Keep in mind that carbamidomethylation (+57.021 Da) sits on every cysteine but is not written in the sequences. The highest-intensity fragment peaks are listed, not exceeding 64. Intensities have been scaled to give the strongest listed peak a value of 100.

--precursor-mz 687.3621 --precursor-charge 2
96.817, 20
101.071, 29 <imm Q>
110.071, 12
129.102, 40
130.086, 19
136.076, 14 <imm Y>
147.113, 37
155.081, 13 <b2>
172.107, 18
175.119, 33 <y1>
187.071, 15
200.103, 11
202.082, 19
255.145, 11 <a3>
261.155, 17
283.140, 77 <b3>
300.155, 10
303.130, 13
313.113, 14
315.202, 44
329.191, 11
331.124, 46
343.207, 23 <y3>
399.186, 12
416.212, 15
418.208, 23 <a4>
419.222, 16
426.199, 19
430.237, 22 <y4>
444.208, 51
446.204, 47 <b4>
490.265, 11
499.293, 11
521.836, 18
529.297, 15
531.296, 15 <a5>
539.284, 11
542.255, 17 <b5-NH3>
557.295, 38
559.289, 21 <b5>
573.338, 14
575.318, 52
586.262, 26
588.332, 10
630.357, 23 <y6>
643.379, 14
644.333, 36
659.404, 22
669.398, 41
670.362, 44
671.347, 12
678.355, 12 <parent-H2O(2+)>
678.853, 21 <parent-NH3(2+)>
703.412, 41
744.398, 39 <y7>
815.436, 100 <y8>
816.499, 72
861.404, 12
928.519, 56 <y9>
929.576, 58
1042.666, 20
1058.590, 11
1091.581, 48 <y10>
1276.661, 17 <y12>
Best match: PGQYIANSLSPAR
Certainty: 99%
Chemical formula: C60H96N18O19 | Matched intensity: 39% | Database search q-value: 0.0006 | Measured neutral mass: 1372.710 Da | Residues the ladder does not order: S8-L9, P11-A12

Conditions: Conditions of this sample: organism: Synechococcus; treatment: uninfected. Digestion enzyme: trypsin. Measured on Q Exactive (HCD).